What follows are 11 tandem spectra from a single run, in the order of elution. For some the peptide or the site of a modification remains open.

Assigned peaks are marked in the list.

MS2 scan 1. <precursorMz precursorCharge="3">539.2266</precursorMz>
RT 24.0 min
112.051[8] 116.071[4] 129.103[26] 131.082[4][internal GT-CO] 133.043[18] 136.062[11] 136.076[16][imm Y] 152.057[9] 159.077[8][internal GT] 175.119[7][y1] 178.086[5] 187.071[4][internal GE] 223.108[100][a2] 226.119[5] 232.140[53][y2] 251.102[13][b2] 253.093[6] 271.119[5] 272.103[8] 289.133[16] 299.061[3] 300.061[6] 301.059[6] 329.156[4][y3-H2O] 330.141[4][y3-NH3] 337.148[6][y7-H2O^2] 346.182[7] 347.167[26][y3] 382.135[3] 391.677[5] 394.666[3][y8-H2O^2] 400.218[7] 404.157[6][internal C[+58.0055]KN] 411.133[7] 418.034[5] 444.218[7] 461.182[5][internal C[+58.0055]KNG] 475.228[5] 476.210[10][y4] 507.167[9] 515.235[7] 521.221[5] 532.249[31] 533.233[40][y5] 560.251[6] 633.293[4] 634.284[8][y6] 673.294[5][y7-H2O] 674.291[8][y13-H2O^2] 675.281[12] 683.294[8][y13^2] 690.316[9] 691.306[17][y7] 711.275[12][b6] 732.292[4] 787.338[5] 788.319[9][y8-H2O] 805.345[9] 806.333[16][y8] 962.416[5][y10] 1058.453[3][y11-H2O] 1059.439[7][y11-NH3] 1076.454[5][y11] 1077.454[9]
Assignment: SYC[+58.0055]KNGVN[+0.9840]GTGEN[+0.9840]GR
Est. probability: 0.85
Lower-ranked matches: other (0.15)

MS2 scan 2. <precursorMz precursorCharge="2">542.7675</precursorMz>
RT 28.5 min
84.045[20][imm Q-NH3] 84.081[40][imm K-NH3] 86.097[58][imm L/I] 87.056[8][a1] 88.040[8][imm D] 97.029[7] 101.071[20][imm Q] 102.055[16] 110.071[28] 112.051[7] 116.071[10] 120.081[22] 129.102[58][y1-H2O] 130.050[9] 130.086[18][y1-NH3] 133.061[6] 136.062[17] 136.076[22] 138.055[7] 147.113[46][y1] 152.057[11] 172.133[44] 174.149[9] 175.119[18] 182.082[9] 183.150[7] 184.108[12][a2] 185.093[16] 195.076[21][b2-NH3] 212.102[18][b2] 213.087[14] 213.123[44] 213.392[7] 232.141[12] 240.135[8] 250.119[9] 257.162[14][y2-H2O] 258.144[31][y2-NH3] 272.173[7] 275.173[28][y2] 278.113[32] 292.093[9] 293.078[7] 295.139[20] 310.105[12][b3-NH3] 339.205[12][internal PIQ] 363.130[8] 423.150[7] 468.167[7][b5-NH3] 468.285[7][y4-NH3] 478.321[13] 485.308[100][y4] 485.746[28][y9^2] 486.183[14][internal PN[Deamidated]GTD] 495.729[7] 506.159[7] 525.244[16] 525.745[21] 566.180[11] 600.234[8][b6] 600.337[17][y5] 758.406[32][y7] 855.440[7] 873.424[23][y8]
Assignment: NPN[Deamidated]GTDPIQK
Est. probability: 0.99
Modifications: deamidation on N3
Error: +0.7 ppm
Explained intensity: 55%
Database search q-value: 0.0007
Residues whose order the peaks leave open: G4-T5, P7-I8

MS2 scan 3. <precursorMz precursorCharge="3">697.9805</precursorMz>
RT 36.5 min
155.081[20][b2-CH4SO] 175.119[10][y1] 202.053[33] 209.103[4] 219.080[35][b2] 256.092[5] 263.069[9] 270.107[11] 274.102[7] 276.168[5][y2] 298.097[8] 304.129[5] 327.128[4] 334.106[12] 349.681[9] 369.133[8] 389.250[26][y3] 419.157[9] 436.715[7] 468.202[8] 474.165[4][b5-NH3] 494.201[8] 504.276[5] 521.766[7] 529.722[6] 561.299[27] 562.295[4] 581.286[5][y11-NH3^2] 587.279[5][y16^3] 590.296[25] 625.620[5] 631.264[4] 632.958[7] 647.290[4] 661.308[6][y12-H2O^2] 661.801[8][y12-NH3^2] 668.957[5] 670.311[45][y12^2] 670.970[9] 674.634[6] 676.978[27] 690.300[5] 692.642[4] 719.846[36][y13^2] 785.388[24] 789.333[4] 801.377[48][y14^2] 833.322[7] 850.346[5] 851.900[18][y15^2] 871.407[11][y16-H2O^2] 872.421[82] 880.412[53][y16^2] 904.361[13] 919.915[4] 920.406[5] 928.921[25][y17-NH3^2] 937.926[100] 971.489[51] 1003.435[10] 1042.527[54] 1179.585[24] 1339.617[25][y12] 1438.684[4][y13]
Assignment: AM[+15.9949]NGTYVC[+58.0055]HAVSSHGNITR
Est. probability: 0.90

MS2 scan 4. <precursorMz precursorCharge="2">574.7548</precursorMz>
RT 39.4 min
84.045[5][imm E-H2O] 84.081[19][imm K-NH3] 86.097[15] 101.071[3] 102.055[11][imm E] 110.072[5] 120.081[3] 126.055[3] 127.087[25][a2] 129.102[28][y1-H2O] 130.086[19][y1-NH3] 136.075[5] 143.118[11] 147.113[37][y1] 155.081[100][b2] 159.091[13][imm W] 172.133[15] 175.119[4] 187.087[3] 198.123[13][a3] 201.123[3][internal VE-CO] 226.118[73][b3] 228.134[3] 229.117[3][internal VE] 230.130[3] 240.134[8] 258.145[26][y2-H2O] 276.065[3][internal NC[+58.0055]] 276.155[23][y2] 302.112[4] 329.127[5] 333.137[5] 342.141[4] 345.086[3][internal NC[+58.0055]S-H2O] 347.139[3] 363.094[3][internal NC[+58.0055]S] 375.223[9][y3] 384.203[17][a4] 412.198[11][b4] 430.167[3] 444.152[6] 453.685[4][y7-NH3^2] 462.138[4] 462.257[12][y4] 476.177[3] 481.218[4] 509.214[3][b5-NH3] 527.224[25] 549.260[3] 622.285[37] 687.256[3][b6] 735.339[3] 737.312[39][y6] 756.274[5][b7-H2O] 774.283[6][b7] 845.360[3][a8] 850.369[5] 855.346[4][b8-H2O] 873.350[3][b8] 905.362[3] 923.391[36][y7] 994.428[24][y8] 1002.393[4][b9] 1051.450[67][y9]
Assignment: PGAWNC[+58.0055]SVEK
Est. probability: 0.90

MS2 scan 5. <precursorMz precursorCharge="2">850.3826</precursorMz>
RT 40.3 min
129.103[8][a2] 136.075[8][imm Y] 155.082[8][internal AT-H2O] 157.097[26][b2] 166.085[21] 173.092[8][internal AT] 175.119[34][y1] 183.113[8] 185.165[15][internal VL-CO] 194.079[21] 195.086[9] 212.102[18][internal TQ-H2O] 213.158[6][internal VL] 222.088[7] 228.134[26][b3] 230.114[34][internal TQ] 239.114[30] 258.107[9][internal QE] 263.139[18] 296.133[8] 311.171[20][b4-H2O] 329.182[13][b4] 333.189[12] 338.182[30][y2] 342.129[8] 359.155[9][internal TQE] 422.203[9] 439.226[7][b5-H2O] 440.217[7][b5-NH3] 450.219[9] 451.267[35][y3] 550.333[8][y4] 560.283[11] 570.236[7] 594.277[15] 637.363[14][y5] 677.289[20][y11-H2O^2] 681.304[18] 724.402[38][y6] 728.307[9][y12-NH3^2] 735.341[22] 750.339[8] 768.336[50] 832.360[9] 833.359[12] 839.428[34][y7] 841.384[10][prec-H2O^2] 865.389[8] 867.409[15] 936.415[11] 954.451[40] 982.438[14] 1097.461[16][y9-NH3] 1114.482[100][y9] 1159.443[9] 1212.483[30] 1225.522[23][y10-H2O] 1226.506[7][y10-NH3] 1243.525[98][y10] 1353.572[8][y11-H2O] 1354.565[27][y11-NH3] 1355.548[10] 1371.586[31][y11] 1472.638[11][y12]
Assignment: VGATQEC[+58.0055]NDSSVLYR
Est. probability: 0.90

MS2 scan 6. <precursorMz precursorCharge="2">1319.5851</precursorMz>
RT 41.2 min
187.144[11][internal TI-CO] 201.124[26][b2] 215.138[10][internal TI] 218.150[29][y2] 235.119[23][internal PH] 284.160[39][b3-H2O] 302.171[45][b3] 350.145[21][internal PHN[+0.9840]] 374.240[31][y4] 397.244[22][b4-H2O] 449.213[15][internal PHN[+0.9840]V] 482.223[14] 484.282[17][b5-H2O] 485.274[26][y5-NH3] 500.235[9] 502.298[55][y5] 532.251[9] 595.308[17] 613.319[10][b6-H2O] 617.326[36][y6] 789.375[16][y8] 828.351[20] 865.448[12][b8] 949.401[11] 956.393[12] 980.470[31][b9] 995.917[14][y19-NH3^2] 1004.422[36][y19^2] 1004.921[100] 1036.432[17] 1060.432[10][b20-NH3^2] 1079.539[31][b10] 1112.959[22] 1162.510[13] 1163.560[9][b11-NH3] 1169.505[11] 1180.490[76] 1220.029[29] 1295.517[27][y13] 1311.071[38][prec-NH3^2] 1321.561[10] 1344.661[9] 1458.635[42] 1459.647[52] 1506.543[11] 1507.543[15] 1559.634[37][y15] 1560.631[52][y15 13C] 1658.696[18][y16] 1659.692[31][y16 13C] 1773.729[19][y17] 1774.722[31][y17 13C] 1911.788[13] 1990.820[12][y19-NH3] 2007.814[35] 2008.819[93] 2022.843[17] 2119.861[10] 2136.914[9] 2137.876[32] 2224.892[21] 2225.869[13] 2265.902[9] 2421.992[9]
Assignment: TVTISEPHN[+0.9840]VTYNGSSC[+58.0055]GDDQGVAK
Est. probability: 0.90

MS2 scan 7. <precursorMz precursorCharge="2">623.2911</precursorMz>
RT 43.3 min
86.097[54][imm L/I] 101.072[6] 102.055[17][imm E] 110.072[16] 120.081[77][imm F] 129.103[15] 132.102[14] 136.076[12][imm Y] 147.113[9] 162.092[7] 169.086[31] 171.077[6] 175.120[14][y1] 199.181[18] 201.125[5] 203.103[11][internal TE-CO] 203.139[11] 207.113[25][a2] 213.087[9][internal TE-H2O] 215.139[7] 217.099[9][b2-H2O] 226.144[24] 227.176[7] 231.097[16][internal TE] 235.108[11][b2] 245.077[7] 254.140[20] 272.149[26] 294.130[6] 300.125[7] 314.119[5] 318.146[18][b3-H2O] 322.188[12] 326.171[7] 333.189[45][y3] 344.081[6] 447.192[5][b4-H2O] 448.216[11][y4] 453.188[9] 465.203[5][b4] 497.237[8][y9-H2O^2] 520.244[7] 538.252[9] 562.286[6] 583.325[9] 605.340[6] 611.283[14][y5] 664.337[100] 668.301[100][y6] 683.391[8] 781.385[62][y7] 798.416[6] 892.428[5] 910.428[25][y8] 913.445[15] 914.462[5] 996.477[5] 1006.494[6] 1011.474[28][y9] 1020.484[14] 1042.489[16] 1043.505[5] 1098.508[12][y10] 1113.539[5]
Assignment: FSTELGYN[Deamidated]GTR
Est. probability: 0.99
Modifications: deamidation on N8
Error: +0.3 ppm
Explained intensity: 54%
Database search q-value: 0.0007
Residues whose order the peaks leave open: G9-T10

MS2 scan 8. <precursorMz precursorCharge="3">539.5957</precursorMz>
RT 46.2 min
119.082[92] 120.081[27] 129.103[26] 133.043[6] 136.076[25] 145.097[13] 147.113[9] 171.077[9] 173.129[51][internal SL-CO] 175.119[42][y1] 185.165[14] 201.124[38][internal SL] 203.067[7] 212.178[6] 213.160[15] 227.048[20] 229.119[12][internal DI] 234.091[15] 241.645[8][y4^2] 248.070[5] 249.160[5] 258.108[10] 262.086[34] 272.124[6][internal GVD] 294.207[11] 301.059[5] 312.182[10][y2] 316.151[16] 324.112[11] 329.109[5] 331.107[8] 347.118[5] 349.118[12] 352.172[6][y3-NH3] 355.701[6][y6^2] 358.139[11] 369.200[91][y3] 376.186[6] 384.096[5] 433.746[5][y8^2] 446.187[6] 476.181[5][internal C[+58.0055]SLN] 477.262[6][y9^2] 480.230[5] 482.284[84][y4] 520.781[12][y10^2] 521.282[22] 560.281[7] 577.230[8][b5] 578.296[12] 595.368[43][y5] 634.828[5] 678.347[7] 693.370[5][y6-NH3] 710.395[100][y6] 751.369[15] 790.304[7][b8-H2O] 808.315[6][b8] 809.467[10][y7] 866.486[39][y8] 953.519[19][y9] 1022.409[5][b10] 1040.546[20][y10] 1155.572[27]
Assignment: TC[+58.0055]SLNSSGVDIIGHR
Est. probability: 0.90

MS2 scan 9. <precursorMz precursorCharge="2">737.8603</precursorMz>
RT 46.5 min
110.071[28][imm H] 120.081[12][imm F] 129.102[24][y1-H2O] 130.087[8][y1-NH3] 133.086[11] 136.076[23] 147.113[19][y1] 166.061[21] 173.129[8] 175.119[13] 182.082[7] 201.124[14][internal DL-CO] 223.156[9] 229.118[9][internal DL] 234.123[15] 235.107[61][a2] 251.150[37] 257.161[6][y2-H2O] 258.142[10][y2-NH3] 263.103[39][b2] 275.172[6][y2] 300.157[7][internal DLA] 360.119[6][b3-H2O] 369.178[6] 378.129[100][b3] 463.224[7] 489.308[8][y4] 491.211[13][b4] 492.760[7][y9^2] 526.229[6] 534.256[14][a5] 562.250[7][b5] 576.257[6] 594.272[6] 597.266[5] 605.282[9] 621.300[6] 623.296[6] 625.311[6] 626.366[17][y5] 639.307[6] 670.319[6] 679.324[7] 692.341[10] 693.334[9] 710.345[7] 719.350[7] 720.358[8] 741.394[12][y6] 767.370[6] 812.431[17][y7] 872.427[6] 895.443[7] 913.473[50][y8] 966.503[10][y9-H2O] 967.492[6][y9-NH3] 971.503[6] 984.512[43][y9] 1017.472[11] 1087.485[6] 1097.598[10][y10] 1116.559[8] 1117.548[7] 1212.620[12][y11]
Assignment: DFDLATAN[Deamidated]HTIQK
Est. probability: 0.99
Modifications: deamidation on N8
Error: -2.7 ppm
Explained intensity: 64%
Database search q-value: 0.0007
Residues whose order the peaks leave open: D1-F2, T10-I11

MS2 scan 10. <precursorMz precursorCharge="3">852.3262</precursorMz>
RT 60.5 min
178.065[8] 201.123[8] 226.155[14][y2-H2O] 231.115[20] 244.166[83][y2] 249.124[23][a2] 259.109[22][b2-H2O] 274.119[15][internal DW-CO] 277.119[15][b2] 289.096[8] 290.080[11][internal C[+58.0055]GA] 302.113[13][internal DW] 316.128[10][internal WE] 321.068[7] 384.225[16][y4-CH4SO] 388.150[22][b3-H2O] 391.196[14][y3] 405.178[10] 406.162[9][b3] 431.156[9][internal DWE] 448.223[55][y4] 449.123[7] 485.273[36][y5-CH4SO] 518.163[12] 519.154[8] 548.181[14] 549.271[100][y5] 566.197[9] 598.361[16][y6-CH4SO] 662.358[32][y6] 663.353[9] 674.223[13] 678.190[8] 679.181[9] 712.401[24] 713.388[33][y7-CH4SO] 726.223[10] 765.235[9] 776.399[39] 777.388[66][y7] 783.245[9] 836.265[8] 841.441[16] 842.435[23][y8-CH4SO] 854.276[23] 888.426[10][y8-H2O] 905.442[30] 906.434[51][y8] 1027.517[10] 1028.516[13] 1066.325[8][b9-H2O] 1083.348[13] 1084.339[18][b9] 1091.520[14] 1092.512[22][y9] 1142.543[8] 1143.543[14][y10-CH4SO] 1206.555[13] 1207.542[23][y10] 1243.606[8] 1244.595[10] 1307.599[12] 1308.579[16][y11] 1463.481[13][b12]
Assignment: EFEC[+58.0055]C[+58.0055]GANNYTDWEN[+0.9840]ITGM[+15.9949]PK
Est. probability: 0.80
Lower-ranked matches: other (0.20)

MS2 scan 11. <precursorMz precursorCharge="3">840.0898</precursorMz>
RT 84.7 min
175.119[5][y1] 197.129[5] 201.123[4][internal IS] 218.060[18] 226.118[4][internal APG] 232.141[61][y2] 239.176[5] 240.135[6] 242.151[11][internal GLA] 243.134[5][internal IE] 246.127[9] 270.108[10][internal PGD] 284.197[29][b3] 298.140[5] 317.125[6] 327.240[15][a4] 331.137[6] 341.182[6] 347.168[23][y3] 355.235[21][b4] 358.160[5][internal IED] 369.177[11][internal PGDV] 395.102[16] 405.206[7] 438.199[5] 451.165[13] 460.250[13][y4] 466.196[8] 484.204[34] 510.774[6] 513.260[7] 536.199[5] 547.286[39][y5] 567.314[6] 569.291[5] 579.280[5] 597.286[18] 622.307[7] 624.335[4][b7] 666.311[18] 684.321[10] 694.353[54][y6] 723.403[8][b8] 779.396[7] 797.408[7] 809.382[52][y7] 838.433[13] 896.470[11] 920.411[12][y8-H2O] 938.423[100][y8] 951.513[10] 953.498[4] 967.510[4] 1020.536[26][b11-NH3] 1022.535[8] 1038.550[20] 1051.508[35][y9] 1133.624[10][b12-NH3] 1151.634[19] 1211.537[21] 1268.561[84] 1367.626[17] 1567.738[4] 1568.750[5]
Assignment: LGLAPGDVNISLVGC[+58.0055]IEDFSIN[+0.9840]GR
Est. probability: 0.90

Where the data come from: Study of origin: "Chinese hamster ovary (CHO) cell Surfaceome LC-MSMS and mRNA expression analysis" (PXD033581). The biological source of the sample is Cricetulus griseus. The study characterises the cell surface proteome (surfaceome) of Chinese hamster ovary (CHO) production cells by cell surface capture of N-glycoproteins, combined with mRNA expression data, to find growth and survival signaling receptors and ligands. It is a descriptive inventory without experimental groups. Conditions of this sample: strain: CHO cells; material: cells; extract: cell surface capture N-glycopeptides (biotin hydrazide, streptavidin, PNGaseF release). Peptides were generated by digestion with trypsin. Data were collected on Q Exactive HF-X.